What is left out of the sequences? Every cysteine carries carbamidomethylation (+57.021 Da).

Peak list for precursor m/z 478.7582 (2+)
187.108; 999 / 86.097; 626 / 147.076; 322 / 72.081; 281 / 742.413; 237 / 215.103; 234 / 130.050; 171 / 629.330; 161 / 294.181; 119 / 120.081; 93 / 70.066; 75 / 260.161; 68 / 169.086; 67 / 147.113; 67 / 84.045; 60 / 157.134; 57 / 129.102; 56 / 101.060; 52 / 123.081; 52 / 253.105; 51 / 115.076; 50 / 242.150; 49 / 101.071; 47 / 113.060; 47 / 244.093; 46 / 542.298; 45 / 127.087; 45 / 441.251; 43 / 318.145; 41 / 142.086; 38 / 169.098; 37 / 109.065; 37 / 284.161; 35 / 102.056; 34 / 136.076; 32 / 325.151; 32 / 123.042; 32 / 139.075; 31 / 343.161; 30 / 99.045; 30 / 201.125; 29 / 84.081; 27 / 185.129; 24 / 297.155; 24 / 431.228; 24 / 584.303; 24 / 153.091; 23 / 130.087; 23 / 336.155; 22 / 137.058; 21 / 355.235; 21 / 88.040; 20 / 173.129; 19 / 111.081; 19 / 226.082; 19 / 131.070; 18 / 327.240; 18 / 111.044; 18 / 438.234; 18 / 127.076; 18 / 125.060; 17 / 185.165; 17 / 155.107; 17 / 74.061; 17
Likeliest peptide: DVLSTFFK - 0.99
Monoisotopic mass: 955.5015 Da; Precursor error: +0.4 ppm; Backbone bonds with an ion: 6 of 7; Source protein: Guanine phosphoribosyltransferase (GL50803_006436, E2RTU5); Taxon: Giardia intestinalis; Precursor neutral mass: 955.502 Da; Residues whose order the peaks leave open: D1-V2
Fragment matches:
187.108; 999 a2 / 86.097; 626 imm L/I / 147.076; 322 unknown / 72.081; 281 imm V / 742.413; 237 y6 / 215.103; 234 b2 / 130.050; 171 unknown / 629.330; 161 y5 / 294.181; 119 y2 / 120.081; 93 imm F / 70.066; 75 unknown / 260.161; 68 unknown / 169.086; 67 unknown / 147.113; 67 y1 / 84.045; 60 unknown / 157.134; 57 unknown / 129.102; 56 y1-H2O / 101.060; 52 unknown / 123.081; 52 unknown / 253.105; 51 unknown / 115.076; 50 unknown / 242.150; 49 unknown / 101.071; 47 unknown / 113.060; 47 unknown / 244.093; 46 unknown / 542.298; 45 y4 / 127.087; 45 unknown / 441.251; 43 y3 / 318.145; 41 internal STF-H2O / 142.086; 38 unknown / 169.098; 37 unknown / 109.065; 37 unknown / 284.161; 35 unknown / 102.056; 34 unknown / 136.076; 32 unknown / 325.151; 32 unknown / 123.042; 32 unknown / 139.075; 31 unknown / 343.161; 30 unknown / 99.045; 30 unknown / 201.125; 29 internal LS / 84.081; 27 imm K-NH3 / 185.129; 24 unknown / 297.155; 24 unknown / 431.228; 24 unknown / 584.303; 24 unknown / 153.091; 23 unknown / 130.087; 23 y1-NH3 / 336.155; 22 internal STF / 137.058; 21 unknown / 355.235; 21 unknown / 88.040; 20 a1 / 173.129; 19 internal LS-CO / 111.081; 19 unknown / 226.082; 19 unknown / 131.070; 18 unknown / 327.240; 18 unknown / 111.044; 18 unknown / 438.234; 18 unknown / 127.076; 18 unknown / 125.060; 17 unknown / 185.165; 17 unknown / 155.107; 17 unknown / 74.061; 17 imm T

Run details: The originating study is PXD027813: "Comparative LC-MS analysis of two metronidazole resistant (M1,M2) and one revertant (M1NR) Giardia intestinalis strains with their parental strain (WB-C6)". The sample originates from Giardia lamblia ATCC 50803. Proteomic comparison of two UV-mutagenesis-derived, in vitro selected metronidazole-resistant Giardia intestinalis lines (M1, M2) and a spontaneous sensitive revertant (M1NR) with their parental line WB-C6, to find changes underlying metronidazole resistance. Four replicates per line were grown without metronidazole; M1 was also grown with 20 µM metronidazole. Recorded for this sample: material: trophozoite cells; medium: TYI-S-33; strain: WB-C6; genotype: parental, metronidazole sensitive. Peptides were produced with trypsin as the protease. Precursors were fragmented using HCD; instrument: Q Exactive Plus.